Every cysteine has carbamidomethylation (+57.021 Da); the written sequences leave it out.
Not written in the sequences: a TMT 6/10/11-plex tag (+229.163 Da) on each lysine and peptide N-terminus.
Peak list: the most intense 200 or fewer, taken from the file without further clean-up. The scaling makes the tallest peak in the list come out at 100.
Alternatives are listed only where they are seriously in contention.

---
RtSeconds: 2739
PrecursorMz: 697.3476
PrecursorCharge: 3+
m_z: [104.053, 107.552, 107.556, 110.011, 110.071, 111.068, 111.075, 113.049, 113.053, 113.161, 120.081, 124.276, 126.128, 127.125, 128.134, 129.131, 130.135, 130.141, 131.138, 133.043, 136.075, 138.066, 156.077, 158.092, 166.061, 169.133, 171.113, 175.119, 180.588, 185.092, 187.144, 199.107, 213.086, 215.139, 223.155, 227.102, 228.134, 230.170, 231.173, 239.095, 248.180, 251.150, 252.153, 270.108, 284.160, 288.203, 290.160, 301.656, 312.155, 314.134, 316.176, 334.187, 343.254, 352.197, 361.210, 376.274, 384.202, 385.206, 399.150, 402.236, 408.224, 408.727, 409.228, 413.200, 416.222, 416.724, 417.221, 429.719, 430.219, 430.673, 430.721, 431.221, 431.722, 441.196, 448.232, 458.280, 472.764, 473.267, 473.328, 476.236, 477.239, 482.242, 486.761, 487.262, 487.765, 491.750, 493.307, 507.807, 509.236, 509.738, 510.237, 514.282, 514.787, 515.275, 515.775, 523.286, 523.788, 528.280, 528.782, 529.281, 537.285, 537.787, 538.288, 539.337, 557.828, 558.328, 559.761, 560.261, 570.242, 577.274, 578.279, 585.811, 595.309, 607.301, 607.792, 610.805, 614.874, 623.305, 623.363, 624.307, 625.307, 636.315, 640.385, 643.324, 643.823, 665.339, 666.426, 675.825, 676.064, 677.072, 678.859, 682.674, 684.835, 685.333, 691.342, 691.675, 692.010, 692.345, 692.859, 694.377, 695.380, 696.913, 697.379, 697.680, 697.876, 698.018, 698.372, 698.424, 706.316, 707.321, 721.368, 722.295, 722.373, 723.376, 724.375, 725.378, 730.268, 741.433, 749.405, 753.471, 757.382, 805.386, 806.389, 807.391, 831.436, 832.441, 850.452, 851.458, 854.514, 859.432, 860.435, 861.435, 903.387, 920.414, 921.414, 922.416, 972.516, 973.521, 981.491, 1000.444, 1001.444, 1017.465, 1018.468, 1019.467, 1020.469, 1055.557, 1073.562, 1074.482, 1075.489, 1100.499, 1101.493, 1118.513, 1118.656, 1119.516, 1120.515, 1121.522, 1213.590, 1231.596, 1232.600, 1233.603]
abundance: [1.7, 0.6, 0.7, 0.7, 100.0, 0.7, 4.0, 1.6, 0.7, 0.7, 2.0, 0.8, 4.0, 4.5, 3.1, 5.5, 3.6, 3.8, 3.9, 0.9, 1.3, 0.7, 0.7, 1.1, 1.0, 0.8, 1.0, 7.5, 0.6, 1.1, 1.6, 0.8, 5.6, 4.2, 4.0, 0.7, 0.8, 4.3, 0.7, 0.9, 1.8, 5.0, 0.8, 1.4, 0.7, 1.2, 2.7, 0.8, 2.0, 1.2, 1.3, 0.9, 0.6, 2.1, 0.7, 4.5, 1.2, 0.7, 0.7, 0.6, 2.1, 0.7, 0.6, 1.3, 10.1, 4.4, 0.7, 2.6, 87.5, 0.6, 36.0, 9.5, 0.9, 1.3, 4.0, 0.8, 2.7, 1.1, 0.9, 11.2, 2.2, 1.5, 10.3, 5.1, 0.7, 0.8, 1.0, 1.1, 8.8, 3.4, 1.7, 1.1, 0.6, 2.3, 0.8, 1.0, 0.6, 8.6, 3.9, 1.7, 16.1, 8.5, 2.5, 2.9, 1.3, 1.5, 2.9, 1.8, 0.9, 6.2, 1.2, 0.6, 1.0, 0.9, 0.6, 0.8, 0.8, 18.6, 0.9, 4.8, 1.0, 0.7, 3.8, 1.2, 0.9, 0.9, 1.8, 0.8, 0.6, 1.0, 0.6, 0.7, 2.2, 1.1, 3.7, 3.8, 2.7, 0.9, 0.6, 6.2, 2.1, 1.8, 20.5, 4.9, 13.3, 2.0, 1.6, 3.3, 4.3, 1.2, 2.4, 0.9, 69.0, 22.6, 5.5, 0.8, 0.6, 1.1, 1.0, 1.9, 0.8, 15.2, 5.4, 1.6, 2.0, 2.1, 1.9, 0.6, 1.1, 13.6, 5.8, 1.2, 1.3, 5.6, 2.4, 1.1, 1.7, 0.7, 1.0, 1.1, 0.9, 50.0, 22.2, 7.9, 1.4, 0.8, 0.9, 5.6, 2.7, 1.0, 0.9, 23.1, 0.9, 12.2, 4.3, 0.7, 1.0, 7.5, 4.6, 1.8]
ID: MDFVHITPDVEECLR (99%)
Modified residues: only the fixed ones; Calculated mass: 2089.0175 Da; Error: +1.6 ppm
Peak labels: 175.119 [y1], 288.203 [y2], 448.232 [y3], 577.274 [y4], 706.316 [y5], 805.386 [y6], 920.414 [y7], 1017.465 [y8], 509.236 [y8++], 1118.513 [y9], 559.761 [y9++], 1231.596 [y10], 684.835 [y11++], 361.210 [b1], 476.236 [b2], 623.305 [b3], 722.373 [b4], 859.432 [b5], 430.219 [b5++], 972.516 [b6], 486.761 [b6++], 1073.562 [b7], 537.285 [b7++], 585.811 [b8++], 643.324 [b9++], 692.859 [b10++], 757.382 [b11++], 158.092 [y1-NH3], 903.387 [y7-NH3], 1000.444 [y8-NH3], 1100.499 [y9-H2O], 1213.590 [y10-H2O], 607.301 [y10-H2O++], 607.792 [y10-NH3++], 675.825 [y11-H2O++], 1055.557 [b7-H2O], 528.280 [b7-H2O++], 595.309 [a3], 694.377 [a4], 831.436 [a5], 691.342 [prec-H2O+++], 171.113 [int(TP-CO)], 185.092 [int(PD-CO)], 187.144 [int(IT-CO)], 199.107 [int(TP)], 213.086 [int(PD)], 215.139 [int(IT)], 223.155 [int(HI-CO)], 251.150 [int(HI)], 312.155 [int(PDV)], 314.134 [int(TPD)], 334.187 [int(HIT-H2O)], 352.197 [int(HIT)], 384.202 [int(FVH)], 413.200 [int(TPDV)], 441.196 [int(PDVE)], 570.242 [int(PDVEE)], 730.268 [int(PDVEEC)], 104.053 [imm M], 110.071 [imm H], 120.081 [imm F], 133.043 [imm C(cam)], 230.170 [intact tag], 126.128 [tag reporter], 127.125 [tag reporter], 128.134 [tag reporter], 129.131 [tag reporter], 130.135 [tag reporter], 130.141 [tag reporter], 131.138 [tag reporter], 111.075 [imm H 13C], 231.173 [intact tag 13C], 252.153 [int(HI) 13C], 430.721 [b5++ 13C], 431.221 [b5++ 13C2], 431.722 [b5++ 13C3], 477.239 [b2 13C], 487.262 [b6++ 13C], 487.765 [b6++ 13C2], 509.738 [y8++ 13C], 510.237 [y8++ 13C2], 528.782 [b7-H2O++ 13C], 529.281 [b7-H2O++ 13C2], 537.787 [b7++ 13C], 538.288 [b7++ 13C2], 560.261 [y9++ 13C], 578.279 [y4 13C], 624.307 [b3 13C], 625.307 [b3 13C2], 643.823 [b9++ 13C], 685.333 [y11++ 13C], 691.675 [prec-H2O+++ 13C], 692.010 [prec-H2O+++ 13C2], 692.345 [prec-H2O+++ 13C3], 695.380 [a4 13C], 707.321 [y5 13C], 723.376 [b4 13C], 724.375 [b4 13C2], 725.378 [b4 13C3], 806.389 [y6 13C], 807.391 [y6 13C2], 832.441 [a5 13C], 860.435 [b5 13C], 861.435 [b5 13C2], 921.414 [y7 13C], 922.416 [y7 13C2], 973.521 [b6 13C], 1001.444 [y8-NH3 13C], 1018.468 [y8 13C], 1019.467 [y8 13C2], 1020.469 [y8 13C3], 1101.493 [y9-H2O 13C], 1119.516 [y9 13C], 1120.515 [y9 13C2], 1121.522 [y9 13C3], 1232.600 [y10 13C], 1233.603 [y10 13C2]
Probably mixed in: YADGLTMADTAITYK (3+), giving 376.274 [y1], 539.337 [y2], 636.315 [b4], 640.385 [y3], 749.405 [b5], 753.471 [y4], 850.452 [b6], 981.491 [b7]

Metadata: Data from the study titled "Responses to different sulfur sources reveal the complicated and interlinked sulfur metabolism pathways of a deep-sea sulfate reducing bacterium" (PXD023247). The sample comes from Oceanidesulfovibrio marinus. Recorded for this sample: run type: fraction series; strain: CS1; material: cells. The digesting enzyme was trypsin. Mass spectrometer Q Exactive Plus, fragmentation HCD.